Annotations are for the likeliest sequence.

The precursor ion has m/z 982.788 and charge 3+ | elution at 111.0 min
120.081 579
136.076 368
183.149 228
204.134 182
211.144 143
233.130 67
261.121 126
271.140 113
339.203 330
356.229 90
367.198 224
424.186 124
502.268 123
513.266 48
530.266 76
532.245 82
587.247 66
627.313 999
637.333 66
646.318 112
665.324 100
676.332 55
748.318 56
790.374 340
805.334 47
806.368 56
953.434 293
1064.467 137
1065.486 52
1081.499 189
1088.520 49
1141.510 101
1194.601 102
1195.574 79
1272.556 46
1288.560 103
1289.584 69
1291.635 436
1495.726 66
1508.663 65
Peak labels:
- 120.08: Imm-F
- 136.08: Imm-Y
- 183.15: internal PL-CO
- 204.13: y2
- 211.14: internal PL
- 233.13: internal YP-CO
- 261.12: internal YP
- 271.14: b3
- 339.20: internal PLQ
- 367.20: y3
- 424.19: internal YYP
- 502.27: internal PLQY
- 513.27: b5
- 530.27: y4
- 587.25: internal YYPY
- 627.31: y5
- 646.32: y10²⁺
- 676.33: b6
- 790.37: y6
- 806.37: b7-NH3
- 953.43: y7
- 1064.47: y8-NH3
- 1081.50: y8
- 1141.51: b11
- 1288.56: b12
- 1291.64: y10
- 1495.73: y12
- 1508.66: b14
Suggested sequence: VGNIEYFGM[Oxidation]GGFYGFPLQYYPYYGK, probability 99%
Modified residues: oxidation on M9
Theoretical neutral mass: 2945.3411 Da
Intensity explained: 87%
Bond coverage: 15 of 24
Protein: Sodium/potassium-transporting ATPase subunit beta-1 (Atp1b1, P07340)
Position in protein: 225-249
Protein's organism: Rattus norvegicus
Neutral mass: 2945.342 Da

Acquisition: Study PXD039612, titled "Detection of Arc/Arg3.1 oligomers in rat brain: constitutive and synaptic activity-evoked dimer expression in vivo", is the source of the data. The material is from Rattus norvegicus. Protease for the digest: trypsin. The peptide ions were fragmented by HCD; the mass spectrometer was Orbitrap Exploris 480.